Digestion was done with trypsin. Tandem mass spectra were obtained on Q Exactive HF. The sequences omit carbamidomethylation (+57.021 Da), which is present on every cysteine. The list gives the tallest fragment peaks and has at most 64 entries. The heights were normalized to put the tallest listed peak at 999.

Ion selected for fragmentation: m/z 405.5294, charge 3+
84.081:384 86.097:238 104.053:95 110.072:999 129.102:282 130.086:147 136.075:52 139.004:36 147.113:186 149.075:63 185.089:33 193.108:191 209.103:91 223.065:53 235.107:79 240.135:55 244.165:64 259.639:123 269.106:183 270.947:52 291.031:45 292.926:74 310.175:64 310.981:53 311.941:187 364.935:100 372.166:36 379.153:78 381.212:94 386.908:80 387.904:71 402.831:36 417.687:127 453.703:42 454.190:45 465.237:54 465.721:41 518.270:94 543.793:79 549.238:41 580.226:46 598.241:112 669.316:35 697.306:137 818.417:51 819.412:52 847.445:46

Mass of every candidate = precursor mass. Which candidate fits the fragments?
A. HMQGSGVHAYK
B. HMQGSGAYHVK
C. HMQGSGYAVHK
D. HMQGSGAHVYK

A, HMQGSGVHAYK.

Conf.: firm
Interpreted peaks: 84.081 = imm(K-NH3); 104.053 = imm(M); 110.072 = imm(H); 129.102 = y1-H2O; 130.086 = y1-NH3; 136.075 = imm(Y); 147.113 = y1; 209.103 = int(HA); 235.107 = int(AY); 259.639 = y4^2+; 269.106 = b2; 310.175 = y2; 372.166 = int(HAY); 379.153 = b3-H2O; 381.212 = y3; 417.687 = b8^2+; 454.190 = b4; 518.270 = y4; 580.226 = b6-H2O; 598.241 = b6; 669.316 = a7; 697.306 = b7; 818.417 = y8